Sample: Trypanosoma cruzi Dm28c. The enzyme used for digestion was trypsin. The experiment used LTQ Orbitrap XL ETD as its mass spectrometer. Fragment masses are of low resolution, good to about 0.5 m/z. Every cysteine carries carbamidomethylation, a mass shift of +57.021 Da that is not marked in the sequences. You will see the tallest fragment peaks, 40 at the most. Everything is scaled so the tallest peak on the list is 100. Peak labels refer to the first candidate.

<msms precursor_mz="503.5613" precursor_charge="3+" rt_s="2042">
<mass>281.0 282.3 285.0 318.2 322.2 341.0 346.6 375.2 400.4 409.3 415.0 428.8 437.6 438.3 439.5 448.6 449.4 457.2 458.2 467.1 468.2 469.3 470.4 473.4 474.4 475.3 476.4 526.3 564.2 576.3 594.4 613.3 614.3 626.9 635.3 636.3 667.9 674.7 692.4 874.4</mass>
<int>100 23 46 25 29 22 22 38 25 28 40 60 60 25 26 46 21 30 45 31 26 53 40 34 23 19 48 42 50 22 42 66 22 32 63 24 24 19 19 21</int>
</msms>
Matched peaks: 322.2 y2 +FR | 469.3 y3 +F | 526.3 y4 +G | 613.3 y5 +S | 409.3 y7++ +GM(ox) | 874.4 y8 +G | 437.6 y8++ | 473.4 y9++ +A | 564.2 b7 | 635.3 b8 +A | 692.4 b9 +G | 346.6 b9++ | 448.6 b11++ +GM(ox) | 594.4 b14++ +SGF | 667.9 b15++ +F | 318.2 b8++ or b3-H2O | 375.2 b10++ or b4-H2O | 614.3 y5 iso1 | 636.3 b8 iso1
Putative peptide: HTPGGGGAGGM(ox)SGFFR
ID confidence: 0.99
Chemical formula: C64H93N21O20S; Calculated monoisotopic mass: 1507.6626 Da; Explained intensity: 49%; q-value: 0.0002; Species: Trypanosoma cruzi; Precursor neutral mass: 1507.662 Da